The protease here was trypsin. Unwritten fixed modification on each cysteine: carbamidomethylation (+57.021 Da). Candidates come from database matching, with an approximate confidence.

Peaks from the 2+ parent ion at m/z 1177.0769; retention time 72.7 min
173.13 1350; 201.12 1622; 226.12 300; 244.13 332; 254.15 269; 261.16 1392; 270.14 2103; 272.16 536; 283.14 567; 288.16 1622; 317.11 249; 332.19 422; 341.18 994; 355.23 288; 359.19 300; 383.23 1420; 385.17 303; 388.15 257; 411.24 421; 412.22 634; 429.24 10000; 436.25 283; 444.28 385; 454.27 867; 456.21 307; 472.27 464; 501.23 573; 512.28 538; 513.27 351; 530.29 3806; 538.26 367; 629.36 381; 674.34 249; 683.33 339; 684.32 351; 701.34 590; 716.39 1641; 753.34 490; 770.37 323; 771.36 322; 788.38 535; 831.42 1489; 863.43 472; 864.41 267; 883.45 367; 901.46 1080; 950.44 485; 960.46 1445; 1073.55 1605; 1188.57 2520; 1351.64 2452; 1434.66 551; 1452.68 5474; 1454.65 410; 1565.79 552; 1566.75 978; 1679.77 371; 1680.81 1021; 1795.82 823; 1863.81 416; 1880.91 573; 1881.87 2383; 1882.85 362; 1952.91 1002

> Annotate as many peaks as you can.
- 261.16: y2 +NK
- 332.19: y3 +A
- 429.24: y4 +P
- 530.29: y5 +T
- 629.36: y6 +V
- 716.39: y7 +S
- 831.42: y8 +D
- 960.46: y9 +E
- 1073.55: y10 +L
- 1188.57: y11 +D
- 1351.64: y12 +Y
- 1452.68: y13 +T
- 1881.87: y17
- 1952.91: y18 +A
- 201.12: b2 +SL
- 288.16: b3 +S
- 472.27: b5 +LA
- 674.34: b7 +SD
- 788.38: b8 +N
- 901.46: b9 +I
- 244.13: y2-NH3
- 411.24: y4-H2O
- 412.22: y4-NH3
- 512.28: y5-H2O
- 513.27: y5-NH3
- 1434.66: y13-H2O
- 270.14: b3-H2O
- 383.23: b4-H2O
- 454.27: b5-H2O
- 770.37: b8-H2O
- 771.36: b8-NH3
- 883.45: b9-H2O
- 173.13: a2
- 444.28: a5
- 254.15: internal SLA-H2O
- 272.16: internal SLA
- 283.14: internal PAN
- 317.11: internal SDN
- 359.19: internal SLAS
- 388.15: internal ASDN

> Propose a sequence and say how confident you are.
SLSLASDNITYDLEDSVTPANK
Chance of being right: 99%
Next best: nothing close

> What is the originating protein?
HpcH/HpaI aldolase/citrate lyase domain-containing protein (SMACR_04284, A0A8S9A2R5), residues 25 to 46.

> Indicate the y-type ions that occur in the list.
y2, y3, y4, y5, y6, y7, y8, y9, y10, y11, y12, y13, y17 and y18.